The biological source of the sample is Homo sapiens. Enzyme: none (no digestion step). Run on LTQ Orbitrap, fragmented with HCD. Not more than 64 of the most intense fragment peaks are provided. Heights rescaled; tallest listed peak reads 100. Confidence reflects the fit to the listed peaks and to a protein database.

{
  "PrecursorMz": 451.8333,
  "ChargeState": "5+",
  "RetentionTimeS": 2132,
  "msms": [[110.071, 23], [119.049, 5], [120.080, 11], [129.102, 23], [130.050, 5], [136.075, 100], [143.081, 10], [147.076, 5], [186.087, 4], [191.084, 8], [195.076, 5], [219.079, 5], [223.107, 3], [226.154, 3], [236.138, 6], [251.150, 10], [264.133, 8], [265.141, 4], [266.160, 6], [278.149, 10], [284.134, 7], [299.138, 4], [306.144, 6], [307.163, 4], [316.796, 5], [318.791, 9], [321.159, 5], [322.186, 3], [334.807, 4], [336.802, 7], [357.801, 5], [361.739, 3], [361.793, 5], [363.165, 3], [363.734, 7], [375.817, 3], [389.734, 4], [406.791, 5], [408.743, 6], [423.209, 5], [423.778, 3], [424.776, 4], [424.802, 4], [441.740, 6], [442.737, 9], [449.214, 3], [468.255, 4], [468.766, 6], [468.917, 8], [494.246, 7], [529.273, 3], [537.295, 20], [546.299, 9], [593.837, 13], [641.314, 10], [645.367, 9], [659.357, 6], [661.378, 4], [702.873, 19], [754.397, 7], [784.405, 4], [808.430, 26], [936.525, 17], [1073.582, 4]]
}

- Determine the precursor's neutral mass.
  Neutral mass = 5 × (m/z − 1.00728) = 2254.130 Da.

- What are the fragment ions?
  110.071 [H immonium], 130.050 [y1-H2O], 136.075 [Y immonium], 186.087 [internal-GQ], 191.084 [internal-SM-CO], 195.076 [b2-NH3], 219.079 [internal-SM], 226.154 [internal-PK], 251.150 [internal-LH], 265.141 [y4-NH3++], 266.160 [internal-HK], 322.186 [b3-H2O], 468.766 [y7++], 468.917 [y11+++], 529.273 [y4-NH3], 537.295 [y8++], 546.299 [y4], 593.837 [y9++], 645.367 [y5], 659.357 [y10++], 702.873 [y11++], 784.405 [y12++], 808.430 [y6], 936.525 [y7], 1073.582 [y8]

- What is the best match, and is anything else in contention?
  NPKGQYYSMLHKYVNRKE
Confidence: 0.99
Likely interfering peptide: ERHAFILQDTKALHQ [z=4] - 147.076 [y1], 284.134 [y2], 423.209 [b3], 468.255 [y4], 494.246 [b4], 641.314 [b5], 754.397 [b6]